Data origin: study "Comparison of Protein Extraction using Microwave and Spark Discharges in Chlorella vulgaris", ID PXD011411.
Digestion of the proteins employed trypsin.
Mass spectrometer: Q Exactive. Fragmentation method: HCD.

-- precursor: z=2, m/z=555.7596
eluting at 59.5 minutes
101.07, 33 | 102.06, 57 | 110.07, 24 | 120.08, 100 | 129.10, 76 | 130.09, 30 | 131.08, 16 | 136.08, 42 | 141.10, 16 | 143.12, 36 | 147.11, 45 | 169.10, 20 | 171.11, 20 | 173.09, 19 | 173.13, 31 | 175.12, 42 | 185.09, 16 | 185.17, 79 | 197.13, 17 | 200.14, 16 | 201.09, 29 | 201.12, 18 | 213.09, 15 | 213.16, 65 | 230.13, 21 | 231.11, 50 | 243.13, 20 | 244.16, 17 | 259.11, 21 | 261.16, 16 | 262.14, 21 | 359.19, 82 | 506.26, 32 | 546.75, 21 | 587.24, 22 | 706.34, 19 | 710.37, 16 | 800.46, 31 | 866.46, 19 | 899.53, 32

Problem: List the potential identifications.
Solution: QFEAEFPDK (99%)

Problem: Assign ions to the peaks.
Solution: immonium F = 120.08, y3 = 359.19, y1-H2O = 129.10, immonium E = 102.06, y1 = 147.11, a1 = 101.07, y4 = 506.26, y1-NH3 = 130.09, b5-H2O = 587.24, p-H2O(2+) = 546.75, y2 = 262.14, b2-NH3 = 259.11, y6 = 706.34

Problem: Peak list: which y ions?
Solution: y1, y2, y3, y4 and y6.

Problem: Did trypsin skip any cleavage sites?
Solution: Missed cleavages: none.

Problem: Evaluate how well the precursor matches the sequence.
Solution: The calculated m/z equals 555.7587; accordingly, the error equals +1.5 ppm.

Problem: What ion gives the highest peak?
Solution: What appears at m/z 120.08 is immonium F, namely the immonium ion of phenylalanine.